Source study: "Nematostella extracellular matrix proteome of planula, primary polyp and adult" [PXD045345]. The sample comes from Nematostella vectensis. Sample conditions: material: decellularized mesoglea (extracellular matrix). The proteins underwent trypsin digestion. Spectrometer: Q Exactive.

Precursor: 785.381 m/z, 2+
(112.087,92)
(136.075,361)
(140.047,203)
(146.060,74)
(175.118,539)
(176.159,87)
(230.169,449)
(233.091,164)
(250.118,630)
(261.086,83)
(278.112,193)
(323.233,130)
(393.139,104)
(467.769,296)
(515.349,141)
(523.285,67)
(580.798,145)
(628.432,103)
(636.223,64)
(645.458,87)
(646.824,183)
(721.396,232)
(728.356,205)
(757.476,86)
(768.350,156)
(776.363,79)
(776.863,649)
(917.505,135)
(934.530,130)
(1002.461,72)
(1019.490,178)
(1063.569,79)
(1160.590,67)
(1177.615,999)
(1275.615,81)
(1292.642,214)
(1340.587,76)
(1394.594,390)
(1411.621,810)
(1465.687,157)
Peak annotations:
m/z 1177.615: y_7
m/z 776.863: precursor-NH3^2
m/z 250.118: a_2
m/z 175.118: y_1
m/z 230.169: whole tag
m/z 136.075: immonium Y
m/z 467.769: y_5^2
m/z 1292.642: y_8
m/z 728.356: y_9^2
m/z 278.112: b_2
m/z 646.824: y_8^2
m/z 580.798: y_7-NH3^2
m/z 515.349: y_2-NH3
m/z 917.505: y_5-NH3
m/z 934.530: y_5
m/z 393.139: b_3
m/z 628.432: y_3-NH3
m/z 112.087: immonium R-NH3
m/z 645.458: y_3
m/z 757.476: y_4-NH3
m/z 261.086: b_2-NH3
m/z 1275.615: y_8-NH3
m/z 1063.569: y_6
m/z 1160.590: y_7-NH3
m/z 523.285: y_6-H2O^2
m/z 636.223: b_5
Sequence: NYDNEC(cam)ELK(tmt)R
Estimated confidence: confident
Mods: carbamidomethylation on C6 and a TMT 6/10/11-plex tag on K9
Molecular formula: C62[13C]4H105N18[15N]O23S
Backbone bonds with an ion: 7 of 9